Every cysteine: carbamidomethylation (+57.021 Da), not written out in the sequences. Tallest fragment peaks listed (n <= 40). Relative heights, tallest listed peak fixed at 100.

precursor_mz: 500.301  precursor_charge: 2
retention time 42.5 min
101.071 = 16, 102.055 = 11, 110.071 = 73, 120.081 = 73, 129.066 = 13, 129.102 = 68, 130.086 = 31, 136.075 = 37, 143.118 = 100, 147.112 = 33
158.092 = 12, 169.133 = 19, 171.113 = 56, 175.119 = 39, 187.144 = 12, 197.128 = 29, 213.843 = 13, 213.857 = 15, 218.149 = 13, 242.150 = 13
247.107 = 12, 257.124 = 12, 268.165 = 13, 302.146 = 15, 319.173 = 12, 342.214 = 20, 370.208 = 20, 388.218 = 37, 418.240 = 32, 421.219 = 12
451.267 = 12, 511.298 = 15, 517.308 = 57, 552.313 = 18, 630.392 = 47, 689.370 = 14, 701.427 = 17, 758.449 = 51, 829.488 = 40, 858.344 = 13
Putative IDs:
1. GLAGAIVVSGR	99%
Calculated mass: 998.5873 Da
Matched intensity: 49%
Cleavages seen: 8 of 10
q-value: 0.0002
Protein match: Pleckstrin homology-like domain family B member 1 (Phldb1, Q6PDH0)
Location: 658-668
Neutral mass: 998.587 Da
Order not fixed by the main ion series: G1-L2, S9-G10
Identified fragments:
a(2)	143.118
y(5)	517.308
b(2)	171.113
y(8)	758.449
y(6)	630.392
y(9)	829.488
y(1)	175.119
y(4)	418.240
b(5)	370.208
y(7)-18^2	342.214
y(7)	701.427
internal AG-28	101.071
y(3)-17	302.146
b(3)	242.150
internal AG	129.066
y(1)-17	158.092
y(3)	319.173

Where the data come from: Sampled organism(s): Mus musculus. Sample details: strain: Fh1-/- clone 1 cell line; material: cells; genotype: Fh1 knockout; time: 48 hours culture; extract: RIME immunoprecipitation, on-bead tryptic digest. Digested with trypsin. Measured on Q Exactive HF (HCD).